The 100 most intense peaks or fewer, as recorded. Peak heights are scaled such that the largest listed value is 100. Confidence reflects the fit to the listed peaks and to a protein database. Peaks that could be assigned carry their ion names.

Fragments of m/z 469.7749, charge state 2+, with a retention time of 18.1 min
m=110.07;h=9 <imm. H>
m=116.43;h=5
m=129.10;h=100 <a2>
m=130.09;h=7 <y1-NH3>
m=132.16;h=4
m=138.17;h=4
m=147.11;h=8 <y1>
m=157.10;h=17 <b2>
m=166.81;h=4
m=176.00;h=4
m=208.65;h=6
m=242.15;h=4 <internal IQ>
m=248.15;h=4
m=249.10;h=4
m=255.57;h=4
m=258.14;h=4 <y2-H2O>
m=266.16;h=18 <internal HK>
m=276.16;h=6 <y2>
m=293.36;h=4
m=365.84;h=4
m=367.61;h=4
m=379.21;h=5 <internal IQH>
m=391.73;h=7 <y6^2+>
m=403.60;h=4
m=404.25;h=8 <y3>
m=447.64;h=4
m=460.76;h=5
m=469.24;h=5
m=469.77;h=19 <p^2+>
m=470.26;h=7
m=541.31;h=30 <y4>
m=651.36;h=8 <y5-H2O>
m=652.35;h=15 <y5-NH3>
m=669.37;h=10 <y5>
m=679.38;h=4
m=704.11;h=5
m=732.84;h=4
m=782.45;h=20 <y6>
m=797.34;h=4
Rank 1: GVIQHKEK, 0.99
Mods: none
Theoretical neutral mass: 937.5345 Da
Precursor mass error: +0.8 ppm
Share of listed intensity explained: 76%
Bond coverage: 6 of 7
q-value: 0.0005
Protein match: Ubiquitin-fold modifier-conjugating enzyme 1 (UFC1, Q9Y3C8)
Position in protein: 157-164
Measured neutral mass: 937.535 Da
Residues the ladder does not order: G1-V2

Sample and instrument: Species sampled: Homo sapiens. Recorded for this sample: run type: fraction series; material: kidney cortex biopsy, pooled; fraction: gel slice 20. Protein cleavage by trypsin. The mass spectrometer used for acquisition was Q Exactive HF.